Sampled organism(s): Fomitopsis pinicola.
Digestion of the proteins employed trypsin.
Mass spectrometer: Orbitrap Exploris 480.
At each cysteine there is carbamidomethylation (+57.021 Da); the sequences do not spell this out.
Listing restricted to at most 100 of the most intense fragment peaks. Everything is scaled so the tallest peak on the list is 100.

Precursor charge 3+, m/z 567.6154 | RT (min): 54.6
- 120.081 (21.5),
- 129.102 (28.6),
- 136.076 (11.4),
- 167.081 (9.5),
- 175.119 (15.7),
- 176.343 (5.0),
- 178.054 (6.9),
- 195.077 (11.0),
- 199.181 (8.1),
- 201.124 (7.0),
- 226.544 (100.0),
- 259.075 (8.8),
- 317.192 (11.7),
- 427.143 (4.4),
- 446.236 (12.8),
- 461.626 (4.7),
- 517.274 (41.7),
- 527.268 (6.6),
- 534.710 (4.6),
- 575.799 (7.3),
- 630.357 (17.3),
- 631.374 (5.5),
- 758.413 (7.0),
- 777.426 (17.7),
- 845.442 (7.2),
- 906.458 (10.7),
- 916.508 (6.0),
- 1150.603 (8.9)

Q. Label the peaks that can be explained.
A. y1 +R (175.119); y3 +AA (317.192); y4 +E (446.236); y5 +A (517.274); y6 +L (630.357); y7 +F (777.426); b2-NH3 (259.075); imm(F) (120.081); imm(Y) (136.076)

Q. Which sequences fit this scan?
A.
1) QM[Oxidation]VEYKEFLAEAAR (0.99)

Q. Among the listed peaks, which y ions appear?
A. y1, y3, y4, y5, y6 and y7.

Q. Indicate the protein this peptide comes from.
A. Probable threonine--tRNA ligase, cytoplasmic (FOMPIDRAFT_1026618, S8F2H6, Fomitopsis schrenkii), residues 305 to 318.